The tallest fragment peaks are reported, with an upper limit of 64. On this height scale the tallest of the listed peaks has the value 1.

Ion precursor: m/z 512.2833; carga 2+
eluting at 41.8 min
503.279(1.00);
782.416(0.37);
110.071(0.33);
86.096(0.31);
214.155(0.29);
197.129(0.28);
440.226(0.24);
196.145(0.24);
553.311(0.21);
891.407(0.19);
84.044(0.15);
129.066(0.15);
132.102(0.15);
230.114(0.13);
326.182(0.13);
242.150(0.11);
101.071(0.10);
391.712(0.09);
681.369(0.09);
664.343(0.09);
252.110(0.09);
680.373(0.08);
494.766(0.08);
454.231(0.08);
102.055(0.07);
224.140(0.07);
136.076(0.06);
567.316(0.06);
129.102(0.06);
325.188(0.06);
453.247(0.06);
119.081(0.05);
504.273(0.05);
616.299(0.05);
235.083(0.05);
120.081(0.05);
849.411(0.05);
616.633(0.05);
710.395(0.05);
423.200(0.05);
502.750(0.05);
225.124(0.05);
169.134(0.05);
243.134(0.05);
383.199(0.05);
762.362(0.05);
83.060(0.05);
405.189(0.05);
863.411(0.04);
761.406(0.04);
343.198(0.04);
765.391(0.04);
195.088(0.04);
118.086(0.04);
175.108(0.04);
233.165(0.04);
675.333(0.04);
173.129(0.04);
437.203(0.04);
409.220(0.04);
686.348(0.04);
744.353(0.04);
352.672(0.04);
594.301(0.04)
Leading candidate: QITQINHGL (prob. 99%)
Calculated monoisotopic mass: 1022.5509 Da
Error: +1.1 ppm
Explained intensity: 67%
Backbone bonds with an ion: 6 of 8
Species: Homo sapiens
Measured neutral mass: 1022.552 Da
Peak identities:
503.279(1.00) "precursor-H2O++";
782.416(0.37) "y7+";
110.071(0.33) "immonium H";
86.096(0.31) "immonium L/I";
214.155(0.29) "a2+";
197.129(0.28) "unknown";
440.226(0.24) "y4+";
196.145(0.24) "unknown";
553.311(0.21) "y5+";
891.407(0.19) "unknown";
84.044(0.15) "immonium Q-NH3";
129.066(0.15) "unknown";
132.102(0.15) "y1+";
230.114(0.13) "internal TQ";
326.182(0.13) "y3+";
242.150(0.11) "b2+";
101.071(0.10) "a1+";
391.712(0.09) "y7++";
681.369(0.09) "y6+";
664.343(0.09) "y6-NH3+";
252.110(0.09) "internal NH";
680.373(0.08) "b6-H2O+";
494.766(0.08) "unknown";
454.231(0.08) "b4-NH3+";
102.055(0.07) "unknown";
224.140(0.07) "b2-H2O+";
136.076(0.06) "unknown";
567.316(0.06) "b5-NH3+";
129.102(0.06) "unknown";
325.188(0.06) "b3-H2O+";
453.247(0.06) "b4-H2O+";
119.081(0.05) "unknown";
504.273(0.05) "unknown";
616.299(0.05) "unknown";
235.083(0.05) "unknown";
120.081(0.05) "unknown";
849.411(0.05) "unknown";
616.633(0.05) "unknown";
710.395(0.05) "unknown";
423.200(0.05) "y4-NH3+";
502.750(0.05) "unknown";
225.124(0.05) "b2-NH3+";
169.134(0.05) "unknown";
243.134(0.05) "unknown";
383.199(0.05) "y7-NH3++";
762.362(0.05) "unknown";
83.060(0.05) "unknown";
405.189(0.05) "unknown";
863.411(0.04) "unknown";
761.406(0.04) "unknown";
343.198(0.04) "b3+";
765.391(0.04) "y7-NH3+";
195.088(0.04) "internal HG";
118.086(0.04) "unknown";
175.108(0.04) "unknown";
233.165(0.04) "unknown";
675.333(0.04) "unknown";
173.129(0.04) "unknown";
437.203(0.04) "unknown";
409.220(0.04) "b7-H2O++";
686.348(0.04) "unknown";
744.353(0.04) "unknown";
352.672(0.04) "unknown";
594.301(0.04) "unknown"

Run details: The sample was obtained from Homo sapiens. Experimental condition: run type: fraction series; strain: SK-N-MC expressing HLA-A*02:01; material: cells; health: Ewing sarcoma; treatment: interferon gamma; dose: 100 IU/mL; time: 24 h; extract: HLA class I peptides (bb7.2 immunoprecipitation); fraction: 4. Proteolytic digestion was not part of the sample preparation. Measured on Orbitrap Fusion (HCD).